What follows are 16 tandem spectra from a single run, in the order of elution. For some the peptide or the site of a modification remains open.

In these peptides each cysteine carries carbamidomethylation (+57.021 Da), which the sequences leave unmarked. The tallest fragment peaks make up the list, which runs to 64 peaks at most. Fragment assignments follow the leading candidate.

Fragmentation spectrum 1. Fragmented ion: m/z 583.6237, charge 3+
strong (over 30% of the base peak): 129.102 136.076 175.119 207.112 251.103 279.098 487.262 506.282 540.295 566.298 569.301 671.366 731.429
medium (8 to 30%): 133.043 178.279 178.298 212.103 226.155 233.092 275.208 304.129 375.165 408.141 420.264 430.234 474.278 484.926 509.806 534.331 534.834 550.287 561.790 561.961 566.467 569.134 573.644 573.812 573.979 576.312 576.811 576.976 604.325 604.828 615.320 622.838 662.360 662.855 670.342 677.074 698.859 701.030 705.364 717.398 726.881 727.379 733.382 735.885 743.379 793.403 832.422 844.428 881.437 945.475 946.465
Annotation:
175.119 y1
474.278 y4
717.398 y7
832.422 y8
946.465 y9
566.298 y11²⁺
622.838 y12²⁺
671.366 y13²⁺
735.885 y14²⁺
793.403 y15²⁺
279.098 b2
408.141 b3
662.360 y13-H2O²⁺
662.855 y13-NH3²⁺
726.881 y14-H2O²⁺
727.379 y14-NH3²⁺
251.103 a2
136.076 imm(Y)
Leading candidate: YDEPLGKNDGSVNGKR
P(correct): 99%
Mods: none
Mass error: +0.2 ppm
Organism: Mus musculus
Likely also present: AYCAPNQTTQQGPSAR, 3+, precursor 583.94. Ions: y5 487.262, y6 615.320, y7 743.379, y8 844.428, y9 945.475

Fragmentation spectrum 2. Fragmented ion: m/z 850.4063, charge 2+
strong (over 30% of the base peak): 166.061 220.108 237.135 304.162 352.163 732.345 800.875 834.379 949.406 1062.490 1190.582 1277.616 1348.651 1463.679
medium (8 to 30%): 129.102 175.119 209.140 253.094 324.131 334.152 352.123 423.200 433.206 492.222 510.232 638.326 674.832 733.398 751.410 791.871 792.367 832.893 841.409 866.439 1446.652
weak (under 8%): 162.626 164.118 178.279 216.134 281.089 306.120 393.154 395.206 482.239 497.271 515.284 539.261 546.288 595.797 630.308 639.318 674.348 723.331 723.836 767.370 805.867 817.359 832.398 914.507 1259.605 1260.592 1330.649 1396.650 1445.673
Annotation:
175.119 y1
304.162 y2
433.206 y3
546.288 y4
674.348 y5
834.379 y6
949.406 y7
1062.490 y8
1190.582 y9
595.797 y9²⁺
1277.616 y10
639.318 y10²⁺
1348.651 y11
674.832 y11²⁺
1463.679 y12
732.345 y12²⁺
800.875 y13²⁺
237.135 b2
352.163 b3
423.200 b4
510.232 b5
638.326 b6
751.410 b7
866.439 b8
1396.650 b12
817.359 y6-NH3
1259.605 y10-H2O
1260.592 y10-NH3
630.308 y10-H2O²⁺
1330.649 y11-H2O
1445.673 y12-H2O
1446.652 y12-NH3
723.836 y12-NH3²⁺
791.871 y13-H2O²⁺
792.367 y13-NH3²⁺
334.152 b3-H2O
492.222 b5-H2O
733.398 b7-H2O
209.140 a2
395.206 a4
482.239 a5
841.409 precursor-H2O²⁺
216.134 internal-SK
253.094 internal-HD
324.131 internal-HDA
Leading candidate: VHDASKLDCQLEER
P(correct): 99%
Mods: only the fixed ones
Mass error: -0.9 ppm
Organism: Mus musculus

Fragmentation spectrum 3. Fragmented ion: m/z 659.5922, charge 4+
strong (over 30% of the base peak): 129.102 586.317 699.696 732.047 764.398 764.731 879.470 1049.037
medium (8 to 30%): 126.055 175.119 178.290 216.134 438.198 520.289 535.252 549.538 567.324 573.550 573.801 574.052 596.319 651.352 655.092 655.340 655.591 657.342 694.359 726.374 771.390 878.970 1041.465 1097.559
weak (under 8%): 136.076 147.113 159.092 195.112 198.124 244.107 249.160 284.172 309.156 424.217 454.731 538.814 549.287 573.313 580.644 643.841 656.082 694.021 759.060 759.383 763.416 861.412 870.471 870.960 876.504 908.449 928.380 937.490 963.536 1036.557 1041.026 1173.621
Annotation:
175.119 y1
520.289 y4
657.342 y5
771.390 y6
908.449 y7
454.731 y7²⁺
878.970 y15²⁺
586.317 y15³⁺
1049.037 y18²⁺
699.696 y18³⁺
1097.559 y19²⁺
732.047 y19³⁺
573.550 y20⁴⁺
764.398 b7
424.217 b4-H2O
861.412 b8-H2O
655.092 precursor-H2O⁴⁺
655.340 precursor-NH3⁴⁺
195.112 internal-PP
198.124 internal-SK-H2O
216.134 internal-SK
438.198 internal-PPQD
535.252 internal-PPPQD
573.801 y20⁴⁺ iso1
574.052 y20⁴⁺ iso2
655.591 precursor-NH3⁴⁺ iso1
879.470 y15²⁺ iso1
Leading candidate: ESKPPPQDPLRSPVAQHNHPTFR
P(correct): 90%
Mods: none
Mass error: -0.7 ppm
Organism: Mus musculus

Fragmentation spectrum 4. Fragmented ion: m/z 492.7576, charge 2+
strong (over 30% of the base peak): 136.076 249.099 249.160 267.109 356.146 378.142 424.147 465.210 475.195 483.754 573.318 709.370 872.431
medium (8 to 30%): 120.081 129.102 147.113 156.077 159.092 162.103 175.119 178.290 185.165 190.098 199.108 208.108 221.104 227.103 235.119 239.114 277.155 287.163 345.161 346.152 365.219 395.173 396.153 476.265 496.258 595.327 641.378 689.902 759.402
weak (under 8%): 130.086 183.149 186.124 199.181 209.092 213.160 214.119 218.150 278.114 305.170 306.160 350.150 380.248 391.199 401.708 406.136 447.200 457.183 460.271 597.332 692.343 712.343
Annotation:
175.119 y1
306.160 y2
476.265 y4
573.318 y5
287.163 y5²⁺
759.402 y6
208.108 b2-H2O
209.092 b2-NH3
395.173 b3-NH3
483.754 precursor-H2O²⁺
159.092 imm(W)
Leading candidate: QPWPGIMR
P(correct): 90%
Mods: none
Mass error: -0.5 ppm

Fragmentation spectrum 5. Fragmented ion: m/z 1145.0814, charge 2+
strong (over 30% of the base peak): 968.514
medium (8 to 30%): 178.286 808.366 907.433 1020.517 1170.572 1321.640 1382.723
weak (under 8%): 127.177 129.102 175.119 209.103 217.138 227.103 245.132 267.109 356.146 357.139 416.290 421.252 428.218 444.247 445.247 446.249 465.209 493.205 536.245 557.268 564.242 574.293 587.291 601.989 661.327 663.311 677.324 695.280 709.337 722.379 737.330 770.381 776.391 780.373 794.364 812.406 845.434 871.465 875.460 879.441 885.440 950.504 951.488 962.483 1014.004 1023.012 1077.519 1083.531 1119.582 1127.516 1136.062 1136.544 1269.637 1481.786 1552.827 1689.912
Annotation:
175.119 y1
574.293 y5
661.327 y6
871.465 y8
968.514 y9
1083.531 y10
1170.572 y11
1269.637 y12
1382.723 y13
1481.786 y14
1552.827 y15
1689.912 y16
845.434 y16²⁺
1023.012 y19²⁺
245.132 b2
737.330 b6
808.366 b7
907.433 b8
1020.517 b9
1119.582 b10
1321.640 b12
557.268 y5-NH3
950.504 y9-H2O
951.488 y9-NH3
1014.004 y19-H2O²⁺
217.138 a2
780.373 a7
879.441 a8
1136.062 precursor-H2O²⁺
209.103 internal-HA
227.103 internal-PE
267.109 internal-EH
356.146 internal-PEE
421.252 internal-HAVL
493.205 internal-PEEH
564.242 internal-PEEHA
663.311 internal-PEEHAV
Leading candidate: IMPEEHAVLVSDPPLSPTSNR
P(correct): 99%
Mods: none
Mass error: +0.5 ppm
Organism: Mus musculus

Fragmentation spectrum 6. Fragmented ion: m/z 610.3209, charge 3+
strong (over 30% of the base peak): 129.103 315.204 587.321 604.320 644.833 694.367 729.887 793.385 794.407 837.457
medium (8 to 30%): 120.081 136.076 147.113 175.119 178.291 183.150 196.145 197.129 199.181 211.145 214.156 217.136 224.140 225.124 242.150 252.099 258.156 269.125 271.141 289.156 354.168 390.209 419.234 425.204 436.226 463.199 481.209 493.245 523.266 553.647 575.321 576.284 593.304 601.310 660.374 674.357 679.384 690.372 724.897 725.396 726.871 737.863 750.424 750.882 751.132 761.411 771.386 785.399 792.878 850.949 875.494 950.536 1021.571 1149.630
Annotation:
175.119 y1
390.209 y3
587.321 y11²⁺
644.833 y12²⁺
694.367 y13²⁺
729.887 y14²⁺
794.407 y15²⁺
850.949 y16²⁺
242.150 b2
785.399 y15-H2O²⁺
224.140 b2-H2O
225.124 b2-NH3
354.168 b3-NH3
425.204 b4-NH3
214.156 a2
604.320 precursor-H2O³⁺
Leading candidate: QLEAVDSGLAALRDTNR
P(correct): 99%
Mods: none
Mass error: -1.6 ppm
Organism: Mus musculus

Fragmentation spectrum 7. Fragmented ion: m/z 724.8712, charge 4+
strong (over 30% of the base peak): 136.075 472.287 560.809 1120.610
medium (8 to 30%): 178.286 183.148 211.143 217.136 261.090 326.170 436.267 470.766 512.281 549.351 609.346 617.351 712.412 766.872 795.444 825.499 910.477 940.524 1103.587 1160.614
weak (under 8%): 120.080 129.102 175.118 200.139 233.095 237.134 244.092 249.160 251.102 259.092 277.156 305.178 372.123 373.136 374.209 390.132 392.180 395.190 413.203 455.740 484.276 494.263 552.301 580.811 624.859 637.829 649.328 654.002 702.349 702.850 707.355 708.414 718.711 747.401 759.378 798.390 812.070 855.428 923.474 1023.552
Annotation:
175.118 y1
472.287 y4
609.346 y5
305.178 y5²⁺
708.414 y6
795.444 y7
910.477 y8
455.740 y8²⁺
1023.552 y9
512.281 y9²⁺
1120.610 y10
560.809 y10²⁺
374.209 y10³⁺
617.351 y11²⁺
747.401 y13²⁺
200.139 b2
436.267 b4
549.351 b5
712.412 b6
825.499 b7
940.524 b8
470.766 b8²⁺
1103.587 b9
552.301 b9²⁺
1160.614 b10
580.811 b10²⁺
637.829 b11²⁺
702.349 b12²⁺
766.872 b13²⁺
183.148 internal-IP-CO
211.143 internal-IP
233.095 internal-EM-CO
237.134 internal-HV
244.092 internal-NE
249.160 internal-LY-CO
259.092 internal-EE
261.090 internal-EM
277.156 internal-LY
326.170 internal-PID
372.123 internal-EEM-H2O
373.136 internal-NEE
390.132 internal-EEM
392.180 internal-YID
413.203 internal-PIDS
649.328 internal-PIDSVH
136.075 imm(Y)
702.850 b12²⁺ iso1
Leading candidate: KAHVLYIDYGNEEMIPIDSVHPLSR
P(correct): 99%
Mods: none
Mass error: -1.1 ppm
Organism: Mus musculus

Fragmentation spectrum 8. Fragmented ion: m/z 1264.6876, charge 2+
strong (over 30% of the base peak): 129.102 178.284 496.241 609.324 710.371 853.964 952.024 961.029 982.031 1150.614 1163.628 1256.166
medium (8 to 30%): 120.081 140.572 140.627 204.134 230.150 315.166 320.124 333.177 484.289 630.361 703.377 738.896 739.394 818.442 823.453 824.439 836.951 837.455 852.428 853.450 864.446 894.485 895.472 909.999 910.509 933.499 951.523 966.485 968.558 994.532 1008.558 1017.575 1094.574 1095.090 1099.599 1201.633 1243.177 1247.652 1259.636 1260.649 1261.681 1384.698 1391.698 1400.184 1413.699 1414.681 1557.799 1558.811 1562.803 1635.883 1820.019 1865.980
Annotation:
204.134 y2
333.177 y3
496.241 y4
609.324 y5
710.371 y6
823.453 y7
894.485 y8
230.150 b2
853.450 b16²⁺
909.999 b17²⁺
129.102 y1-H2O
315.166 y3-H2O
951.523 b18-H2O²⁺
952.024 b18-NH3²⁺
1008.558 b19-NH3²⁺
1256.166 precursor-NH3²⁺
Leading candidate: TKPVTGNLRPEEALQALTIYEGK
P(correct): 90%
Mods: none
Mass error: -1.6 ppm
Organism: Mus musculus

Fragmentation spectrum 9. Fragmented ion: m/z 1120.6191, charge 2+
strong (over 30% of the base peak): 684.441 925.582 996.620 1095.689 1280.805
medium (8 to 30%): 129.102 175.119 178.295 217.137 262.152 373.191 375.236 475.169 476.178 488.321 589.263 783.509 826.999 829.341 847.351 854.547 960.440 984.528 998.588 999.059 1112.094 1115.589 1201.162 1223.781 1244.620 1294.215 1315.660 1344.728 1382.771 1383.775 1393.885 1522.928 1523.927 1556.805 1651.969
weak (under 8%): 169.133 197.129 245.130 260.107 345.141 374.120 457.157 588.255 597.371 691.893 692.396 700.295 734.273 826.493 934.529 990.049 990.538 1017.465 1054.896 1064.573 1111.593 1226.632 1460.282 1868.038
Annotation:
175.119 y1
262.152 y2
375.236 y3
488.321 y4
684.441 y6
783.509 y7
854.547 y8
925.582 y9
996.620 y10
1095.689 y11
1223.781 y12
1280.805 y13
1393.885 y14
1522.928 y15
1651.969 y16
826.493 y16²⁺
1868.038 y18
934.529 y18²⁺
245.130 b2
373.191 b3
589.263 b5
847.351 b7
960.440 b8
1017.465 b9
1244.620 b11
1315.660 b12
1556.805 b15
990.049 b19²⁺
700.295 b6-H2O
829.341 b7-H2O
217.137 a2
169.133 internal-VP-CO
197.129 internal-VP
260.107 internal-MQ
345.141 internal-QTD
374.120 internal-DEE
475.169 internal-TDEE
476.178 internal-MQTD
826.999 y16²⁺ iso1
1523.927 y15 iso1
Leading candidate: IMQTDEEIGKVAAAVPVIISR
P(correct): 99%
Mods: none
Mass error: -0.4 ppm
Organism: Mus musculus

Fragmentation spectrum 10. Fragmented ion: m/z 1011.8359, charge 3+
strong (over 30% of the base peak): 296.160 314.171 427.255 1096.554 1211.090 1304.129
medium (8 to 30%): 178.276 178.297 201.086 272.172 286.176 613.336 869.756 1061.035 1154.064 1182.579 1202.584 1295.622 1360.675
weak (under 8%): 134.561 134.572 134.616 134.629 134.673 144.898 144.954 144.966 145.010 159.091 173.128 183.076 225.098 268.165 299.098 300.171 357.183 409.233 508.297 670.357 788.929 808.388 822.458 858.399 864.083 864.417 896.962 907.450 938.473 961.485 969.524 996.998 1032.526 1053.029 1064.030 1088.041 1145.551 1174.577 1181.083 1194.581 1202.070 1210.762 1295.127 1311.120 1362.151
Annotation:
272.172 y2
409.233 y3
508.297 y4
822.458 y7
969.524 y8
788.929 y13²⁺
896.962 y15²⁺
961.485 y16²⁺
996.998 y17²⁺
1032.526 y18²⁺
1061.035 y19²⁺
1096.554 y20²⁺
1154.064 y21²⁺
1182.579 y22²⁺
1211.090 y23²⁺
1304.129 y24²⁺
1360.675 y25²⁺
907.450 y25³⁺
201.086 b2
314.171 b3
427.255 b4
613.336 b5
670.357 b6
1088.041 y20-NH3²⁺
1145.551 y21-NH3²⁺
1202.070 y23-H2O²⁺
1202.584 y23-NH3²⁺
1295.127 y24-H2O²⁺
1295.622 y24-NH3²⁺
183.076 b2-H2O
296.160 b3-H2O
286.176 a3
225.098 internal-SH
300.171 internal-LW
159.091 imm(W)
Leading candidate: (+42.01)-ASLLWGGDAGAAESERLNSHFSNLVHPR
P(correct): 99%
Mods: acetylation on the N-terminus
Mass error: +0.2 ppm
Organism: Mus musculus

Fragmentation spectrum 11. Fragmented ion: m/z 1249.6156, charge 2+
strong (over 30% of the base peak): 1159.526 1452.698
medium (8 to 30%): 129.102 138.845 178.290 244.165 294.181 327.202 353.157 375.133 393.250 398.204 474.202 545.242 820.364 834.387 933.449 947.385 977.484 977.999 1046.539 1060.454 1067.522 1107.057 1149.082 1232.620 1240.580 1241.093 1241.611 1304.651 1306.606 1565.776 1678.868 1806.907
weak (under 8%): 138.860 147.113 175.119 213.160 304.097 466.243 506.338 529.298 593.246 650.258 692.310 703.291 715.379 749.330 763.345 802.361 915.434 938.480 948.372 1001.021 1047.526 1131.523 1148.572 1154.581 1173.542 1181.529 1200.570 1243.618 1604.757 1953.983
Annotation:
147.113 y1
294.181 y2
393.250 y3
506.338 y4
938.480 y8
1067.522 y9
1452.698 y12
1565.776 y13
1678.868 y14
1806.907 y16
1953.983 y17
977.484 y17²⁺
1107.057 y20²⁺
474.202 b5
545.242 b6
692.310 b7
749.330 b8
820.364 b9
933.449 b10
1046.539 b11
129.102 y1-H2O
802.361 b9-H2O
915.434 b10-H2O
1241.093 precursor-NH3²⁺
213.160 internal-LV
304.097 internal-DGM
375.133 internal-ADGM
Leading candidate: VADGMAFGALLPCKECSGQLVFK
P(correct): 99%
Mods: only the fixed ones
Mass error: -0.0 ppm
Organism: Mus musculus

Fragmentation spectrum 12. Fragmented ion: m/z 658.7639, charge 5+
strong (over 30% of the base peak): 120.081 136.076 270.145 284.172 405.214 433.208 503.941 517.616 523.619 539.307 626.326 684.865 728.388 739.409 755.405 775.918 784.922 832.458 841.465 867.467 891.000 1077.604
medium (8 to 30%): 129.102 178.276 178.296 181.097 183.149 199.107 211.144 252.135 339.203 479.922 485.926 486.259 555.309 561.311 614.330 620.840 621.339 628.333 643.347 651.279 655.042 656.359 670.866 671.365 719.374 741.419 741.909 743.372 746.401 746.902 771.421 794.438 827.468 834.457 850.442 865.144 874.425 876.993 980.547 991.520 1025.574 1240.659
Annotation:
284.172 y2
626.326 y5
739.409 y6
867.467 y7
980.547 y8
1077.604 y9
539.307 y9²⁺
1240.659 y10
620.840 y10²⁺
656.359 y11²⁺
755.405 y13²⁺
503.941 y13³⁺
211.144 b2
684.865 b11²⁺
784.922 b13²⁺
523.619 b13³⁺
841.465 b14²⁺
561.311 b14³⁺
891.000 b15²⁺
1025.574 b18²⁺
129.102 y1-H2O
850.442 y7-NH3
746.401 y13-H2O²⁺
775.918 b13-H2O²⁺
832.458 b14-H2O²⁺
183.149 a2
181.097 internal-PT-H2O
199.107 internal-PT
252.135 internal-PTA-H2O
270.145 internal-PTA
339.203 internal-PLQ
433.208 internal-PTAY
643.347 internal-PTAYPL
120.081 imm(F)
136.076 imm(Y)
621.339 y10²⁺ iso1
746.902 y13-H2O²⁺ iso1
Leading candidate: LPMFYLVNRPHISLVPTAYPLQINLDHK
P(correct): 99%
Mods: none
Mass error: -0.4 ppm
Organism: Mus musculus

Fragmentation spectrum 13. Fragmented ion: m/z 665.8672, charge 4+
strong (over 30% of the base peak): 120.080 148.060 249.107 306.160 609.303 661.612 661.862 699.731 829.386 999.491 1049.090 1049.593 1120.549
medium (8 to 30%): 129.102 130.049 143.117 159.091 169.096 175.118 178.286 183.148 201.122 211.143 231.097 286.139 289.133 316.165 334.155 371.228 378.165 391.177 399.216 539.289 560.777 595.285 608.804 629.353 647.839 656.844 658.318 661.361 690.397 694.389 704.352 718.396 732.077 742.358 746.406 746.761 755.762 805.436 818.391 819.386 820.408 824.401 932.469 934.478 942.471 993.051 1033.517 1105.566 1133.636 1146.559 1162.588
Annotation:
148.060 y1
249.107 y2
1049.090 b19²⁺
699.731 b19³⁺
732.077 b20³⁺
755.762 b21³⁺
130.049 y1-H2O
231.097 y2-H2O
378.165 y3-H2O
1105.566 y10-H2O
661.361 precursor-H2O⁴⁺
661.612 precursor-NH3⁴⁺
316.165 internal-PAF
120.080 imm(F)
661.862 precursor-NH3⁴⁺ iso1
1049.593 b19²⁺ iso1
Leading candidate: KATLVLSSLHDFKPELFGLPAFTE
P(correct): 60%

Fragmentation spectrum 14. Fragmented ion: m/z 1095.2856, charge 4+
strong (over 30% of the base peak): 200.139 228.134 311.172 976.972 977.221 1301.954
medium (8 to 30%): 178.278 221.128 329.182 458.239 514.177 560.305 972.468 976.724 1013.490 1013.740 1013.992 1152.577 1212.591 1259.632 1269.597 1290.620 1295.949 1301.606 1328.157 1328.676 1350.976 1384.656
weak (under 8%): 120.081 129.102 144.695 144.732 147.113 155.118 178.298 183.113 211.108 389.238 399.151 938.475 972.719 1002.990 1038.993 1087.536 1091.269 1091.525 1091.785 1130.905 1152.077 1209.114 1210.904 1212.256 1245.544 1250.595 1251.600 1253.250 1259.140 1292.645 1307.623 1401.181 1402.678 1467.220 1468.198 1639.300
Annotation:
147.113 y1
389.238 y3
560.305 y5
1290.620 y12
1152.077 y21²⁺
1259.140 y23²⁺
1301.606 y35³⁺
228.134 b2
329.182 b3
1292.645 b35³⁺
129.102 y1-H2O
1087.536 y10-NH3
211.108 b2-NH3
311.172 b3-H2O
458.239 b4-H2O
200.139 a2
399.151 internal-PGDE
514.177 internal-PGDED
120.081 imm(F)
1152.577 y21²⁺ iso1
1259.632 y23²⁺ iso1
Leading candidate: NLTFPGDEDLSEKMFHTLGELETVRLDGEGITCIGNLEK
P(correct): 90%
Mods: only the fixed ones
Mass error: -0.3 ppm
Organism: Mus musculus

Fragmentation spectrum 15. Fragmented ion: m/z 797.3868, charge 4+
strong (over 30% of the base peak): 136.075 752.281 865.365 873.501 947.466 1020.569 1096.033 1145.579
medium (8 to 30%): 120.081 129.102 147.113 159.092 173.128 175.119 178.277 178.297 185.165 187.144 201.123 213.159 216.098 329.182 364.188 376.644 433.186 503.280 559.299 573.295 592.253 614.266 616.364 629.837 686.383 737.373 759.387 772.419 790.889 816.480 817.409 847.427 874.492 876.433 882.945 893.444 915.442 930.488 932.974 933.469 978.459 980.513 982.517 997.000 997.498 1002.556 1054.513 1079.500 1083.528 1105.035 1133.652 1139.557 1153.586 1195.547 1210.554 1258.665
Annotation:
175.119 y1
592.253 y4
752.281 y5
376.644 y5²⁺
865.365 y6
433.186 y6²⁺
1079.500 y8
790.889 b14²⁺
847.427 b15²⁺
882.945 b16²⁺
947.466 b17²⁺
997.000 b18²⁺
1054.513 b19²⁺
1105.035 b20²⁺
1096.033 b20-H2O²⁺
329.182 internal-AEK
997.498 b18²⁺ iso1
Leading candidate: MGIDLVHDEAEKELLAEVDTILCCQER
P(correct): 90%
Mods: only the fixed ones
Mass error: +4.3 ppm
Organism: Mus musculus

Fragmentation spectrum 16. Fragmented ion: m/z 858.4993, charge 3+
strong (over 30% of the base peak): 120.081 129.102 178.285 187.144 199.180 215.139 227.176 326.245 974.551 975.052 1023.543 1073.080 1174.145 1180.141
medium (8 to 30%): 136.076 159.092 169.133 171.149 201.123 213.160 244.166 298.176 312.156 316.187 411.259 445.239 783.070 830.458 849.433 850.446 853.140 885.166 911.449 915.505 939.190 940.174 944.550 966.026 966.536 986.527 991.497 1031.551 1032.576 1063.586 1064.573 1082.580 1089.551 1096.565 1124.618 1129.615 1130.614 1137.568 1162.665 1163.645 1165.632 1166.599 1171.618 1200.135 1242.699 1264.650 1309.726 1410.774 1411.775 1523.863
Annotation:
244.166 y2
1063.586 y9
1162.665 y10
1309.726 y11
1410.774 y12
1523.863 y13
974.551 y17²⁺
1124.618 y20²⁺
1174.145 y21²⁺
227.176 b2
326.245 b3
129.102 y1-H2O
944.550 y8-H2O
966.026 y17-NH3²⁺
1165.632 y21-NH3²⁺
199.180 a2
312.156 internal-PVD
120.081 imm(F)
159.092 imm(W)
966.536 y17-NH3²⁺ iso1
975.052 y17²⁺ iso1
1411.775 y12 iso1
Leading candidate: IIVVSNPVDILTFVTWKLSGFPK
P(correct): 90%
Mods: none
Mass error: +3.6 ppm
Organism: Mus musculus

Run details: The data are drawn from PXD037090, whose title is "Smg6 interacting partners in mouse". This sample is of Mus musculus origin. The study asks how the NMD endonuclease SMG6 acts in male germ cells and whether it links to the chromatoid body and the piRNA pathway. Testis lysates from adult mice were immunoprecipitated with anti-SMG6, anti-SMG7 or rabbit IgG control, and the bound proteins were identified by mass spectrometry. Conditions of this sample: material: chromatoid body from testis; genotype: control (Smg6 floxed, Ngn3-Cre negative); extract: DDX4 immunoprecipitation (chromatoid body isolation). The sample was digested using trypsin. Fragmentation: HCD; instrument: LTQ Orbitrap Elite.